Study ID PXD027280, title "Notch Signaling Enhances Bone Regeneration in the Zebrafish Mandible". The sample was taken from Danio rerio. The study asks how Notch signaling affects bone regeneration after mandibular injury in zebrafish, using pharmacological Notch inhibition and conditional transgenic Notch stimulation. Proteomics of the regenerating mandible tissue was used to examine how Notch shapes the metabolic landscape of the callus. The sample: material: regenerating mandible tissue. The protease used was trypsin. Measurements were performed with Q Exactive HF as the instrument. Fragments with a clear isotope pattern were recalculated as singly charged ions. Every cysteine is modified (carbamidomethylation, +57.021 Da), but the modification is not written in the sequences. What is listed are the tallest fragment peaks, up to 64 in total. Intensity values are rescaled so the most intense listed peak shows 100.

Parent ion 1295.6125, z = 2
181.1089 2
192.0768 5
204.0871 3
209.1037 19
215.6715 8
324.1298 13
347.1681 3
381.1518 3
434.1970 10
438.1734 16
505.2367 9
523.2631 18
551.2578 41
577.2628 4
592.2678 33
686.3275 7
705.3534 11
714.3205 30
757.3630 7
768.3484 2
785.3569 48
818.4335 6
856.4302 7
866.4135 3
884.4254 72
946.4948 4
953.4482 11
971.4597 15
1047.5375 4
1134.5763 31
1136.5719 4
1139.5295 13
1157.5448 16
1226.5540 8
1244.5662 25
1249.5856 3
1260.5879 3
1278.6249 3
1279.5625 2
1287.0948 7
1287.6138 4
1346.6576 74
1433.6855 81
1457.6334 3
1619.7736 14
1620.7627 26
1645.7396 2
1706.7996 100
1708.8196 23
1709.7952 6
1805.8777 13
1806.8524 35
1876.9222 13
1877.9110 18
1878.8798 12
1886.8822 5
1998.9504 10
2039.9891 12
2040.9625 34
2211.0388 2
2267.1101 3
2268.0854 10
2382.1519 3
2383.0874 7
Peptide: AHDGGIYAVSWSPDSTQLISASGDR
Estimated probability: 99%
Mods: none | Chemical formula: C111H168N32O40 | Calculated mass: 2589.2096 Da | Taxon: Danio rerio | Stretches of unproven order: A1-H2, P13-D14, G23-R25
Fragment ions:
- 181.1089: a2
- 209.1037: b2
- 324.1298: b3
- 347.1681: y3
- 381.1518: b4
- 434.1970: y4
- 438.1734: b5
- 505.2367: y5
- 523.2631: a6
- 551.2578: b6
- 592.2678: y6
- 686.3275: a7
- 705.3534: y7
- 714.3205: b7
- 757.3630: a8
- 785.3569: b8
- 818.4335: y8
- 856.4302: a9
- 866.4135: b9-H2O
- 884.4254: b9
- 946.4948: y9
- 953.4482: b10-H2O
- 971.4597: b10
- 1047.5375: y10
- 1134.5763: y11
- 1139.5295: b11-H2O
- 1157.5448: b11
- 1226.5540: b12-H2O
- 1244.5662: b12
- 1287.0948: prec-NH3^2+
- 1346.6576: y13
- 1433.6855: y14
- 1619.7736: y15
- 1706.7996: y16
- 1805.8777: y17
- 1876.9222: y18
- 1877.9110: y18 M+1
- 1998.9504: b19
- 2039.9891: y19
- 2267.1101: y22